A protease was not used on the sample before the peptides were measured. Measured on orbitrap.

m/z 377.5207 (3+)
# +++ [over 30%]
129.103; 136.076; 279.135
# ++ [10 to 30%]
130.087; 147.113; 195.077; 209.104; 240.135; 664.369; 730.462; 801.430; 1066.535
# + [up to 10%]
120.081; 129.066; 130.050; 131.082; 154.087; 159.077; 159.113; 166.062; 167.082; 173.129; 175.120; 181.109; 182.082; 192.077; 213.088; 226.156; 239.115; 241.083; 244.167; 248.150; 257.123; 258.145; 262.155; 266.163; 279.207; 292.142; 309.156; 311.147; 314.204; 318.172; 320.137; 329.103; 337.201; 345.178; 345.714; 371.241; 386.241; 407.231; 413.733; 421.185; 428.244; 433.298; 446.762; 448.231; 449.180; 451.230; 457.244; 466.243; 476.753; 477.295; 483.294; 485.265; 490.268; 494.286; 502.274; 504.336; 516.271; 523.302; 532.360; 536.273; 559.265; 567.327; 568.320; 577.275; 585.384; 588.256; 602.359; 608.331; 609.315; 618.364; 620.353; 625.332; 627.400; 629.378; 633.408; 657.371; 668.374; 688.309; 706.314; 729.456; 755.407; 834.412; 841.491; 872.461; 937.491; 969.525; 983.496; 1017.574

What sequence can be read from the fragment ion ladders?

From precursor m/z 377.5207 and charge 3+, the neutral mass comes to 1129.540 Da.

Take water plus a proton (19.018) as the start and read the y series from the C-terminus:
y1 182.082: +163.064 = Y
y2 279.135: +97.053 = P
y3 407.231: +128.096 = K
y4 536.273: +129.042 = E
y5 664.369: +128.096 = K
y6 801.430: +137.061 = H
y7 872.461: +71.031 = A
Taking the last y ion from MH+ leaves 258.09 = a mass that would fit E + E

So far the sequence reads (258.09 Da)AHKEKPY, with masses in place of the unread parts.

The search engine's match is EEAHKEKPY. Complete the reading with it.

- EE: calculated 258.085, observed 258.09
Calculated mass 1129.540 Da; observed 1129.540 Da.

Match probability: 0.99
Assigned peaks:
182.082  y1
279.135  y2
407.231  y3
536.273  y4
664.369  y5
801.430  y6
872.461  y7
983.496  y8-H2O
241.083  b2-H2O
449.180  b4-H2O
577.275  b5-H2O
706.314  b6-H2O
834.412  b7-H2O
337.201  int. AHK
386.241  int. KEK
466.243  int. EAHK
483.294  int. KEKP
523.302  int. HKEK
136.076  imm Y